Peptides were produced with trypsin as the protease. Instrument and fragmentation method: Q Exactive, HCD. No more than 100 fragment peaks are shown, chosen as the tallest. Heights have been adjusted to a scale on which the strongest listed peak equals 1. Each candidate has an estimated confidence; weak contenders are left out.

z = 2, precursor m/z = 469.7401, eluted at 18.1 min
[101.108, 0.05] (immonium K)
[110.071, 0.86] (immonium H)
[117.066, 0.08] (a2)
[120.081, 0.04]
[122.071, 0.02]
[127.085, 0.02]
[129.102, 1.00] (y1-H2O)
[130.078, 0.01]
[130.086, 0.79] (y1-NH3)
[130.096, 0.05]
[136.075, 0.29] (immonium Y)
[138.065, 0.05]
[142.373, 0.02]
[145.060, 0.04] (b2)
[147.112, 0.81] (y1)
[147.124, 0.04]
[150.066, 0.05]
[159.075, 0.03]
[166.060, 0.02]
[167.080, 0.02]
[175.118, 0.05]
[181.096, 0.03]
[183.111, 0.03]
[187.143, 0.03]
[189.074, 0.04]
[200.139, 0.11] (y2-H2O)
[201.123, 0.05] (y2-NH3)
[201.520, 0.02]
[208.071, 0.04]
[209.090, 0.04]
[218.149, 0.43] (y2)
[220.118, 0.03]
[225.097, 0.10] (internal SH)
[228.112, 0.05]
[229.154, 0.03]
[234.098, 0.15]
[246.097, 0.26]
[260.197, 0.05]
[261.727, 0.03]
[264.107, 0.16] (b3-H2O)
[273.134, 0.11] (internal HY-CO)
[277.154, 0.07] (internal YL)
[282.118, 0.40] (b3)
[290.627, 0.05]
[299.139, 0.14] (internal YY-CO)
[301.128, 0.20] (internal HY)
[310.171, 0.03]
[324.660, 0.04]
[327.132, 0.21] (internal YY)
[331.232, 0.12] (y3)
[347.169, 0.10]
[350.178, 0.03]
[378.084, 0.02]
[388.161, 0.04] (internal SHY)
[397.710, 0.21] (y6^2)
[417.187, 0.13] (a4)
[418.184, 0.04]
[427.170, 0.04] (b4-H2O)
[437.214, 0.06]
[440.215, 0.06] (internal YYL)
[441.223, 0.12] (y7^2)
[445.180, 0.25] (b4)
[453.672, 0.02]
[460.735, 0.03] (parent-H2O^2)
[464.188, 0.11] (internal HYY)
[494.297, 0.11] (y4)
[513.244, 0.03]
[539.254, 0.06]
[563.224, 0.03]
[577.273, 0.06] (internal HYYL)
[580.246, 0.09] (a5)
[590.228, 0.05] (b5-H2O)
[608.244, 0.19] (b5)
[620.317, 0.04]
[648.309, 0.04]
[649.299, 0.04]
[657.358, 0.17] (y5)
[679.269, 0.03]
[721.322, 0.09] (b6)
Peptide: GSHYYLAK
Reliability: 99%
Formula: C44H63N11O12; Monoisotopic mass: 937.4658 Da; Mass error: -0.1 ppm; Measured neutral mass: 937.466 Da